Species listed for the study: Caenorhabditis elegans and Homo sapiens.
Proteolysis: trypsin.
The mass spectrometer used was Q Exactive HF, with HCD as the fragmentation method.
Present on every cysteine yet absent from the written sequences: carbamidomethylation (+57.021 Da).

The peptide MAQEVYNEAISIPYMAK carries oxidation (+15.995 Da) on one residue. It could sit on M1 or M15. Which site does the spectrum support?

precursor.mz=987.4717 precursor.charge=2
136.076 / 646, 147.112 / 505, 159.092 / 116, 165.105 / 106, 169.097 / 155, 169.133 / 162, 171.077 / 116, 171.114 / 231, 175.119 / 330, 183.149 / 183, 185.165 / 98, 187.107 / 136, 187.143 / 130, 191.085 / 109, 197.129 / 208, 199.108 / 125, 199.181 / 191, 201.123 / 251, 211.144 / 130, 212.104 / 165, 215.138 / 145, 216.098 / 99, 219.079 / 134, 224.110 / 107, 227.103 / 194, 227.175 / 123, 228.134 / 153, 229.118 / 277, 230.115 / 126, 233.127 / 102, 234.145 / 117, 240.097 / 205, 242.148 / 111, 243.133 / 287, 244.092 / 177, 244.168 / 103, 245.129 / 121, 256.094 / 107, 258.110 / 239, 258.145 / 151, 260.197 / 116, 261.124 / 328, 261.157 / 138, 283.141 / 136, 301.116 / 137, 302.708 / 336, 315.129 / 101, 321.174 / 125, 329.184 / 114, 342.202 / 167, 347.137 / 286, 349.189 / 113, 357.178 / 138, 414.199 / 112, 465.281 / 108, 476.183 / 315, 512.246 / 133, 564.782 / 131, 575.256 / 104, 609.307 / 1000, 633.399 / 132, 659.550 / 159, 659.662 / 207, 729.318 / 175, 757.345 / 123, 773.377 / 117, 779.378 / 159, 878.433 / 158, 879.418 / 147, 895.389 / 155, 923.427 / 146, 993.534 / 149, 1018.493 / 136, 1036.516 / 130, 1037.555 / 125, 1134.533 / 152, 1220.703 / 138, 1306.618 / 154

The position is M1, as in M[Oxidation]AQEVYNEAISIPYMAK. A fit to b3+ at 347.137, b4+ at 476.183 and y5+ at 609.307 is obtained with M1 and not with M15.

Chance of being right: 99%
Annotated peaks: 609.307 y5+, 136.076 Y immonium, 147.112 y1+, 476.183 b4+, 347.137 b3+, 201.123 y2-NH3+, 878.433 y15++, 993.534 y9+, 357.178 internal-QEV, 283.141 b3-CH4SO+, 219.079 b2+, 512.246 y4+, 349.189 y3+, 191.085 a2+, 575.256 b5+, 315.129 internal-NEA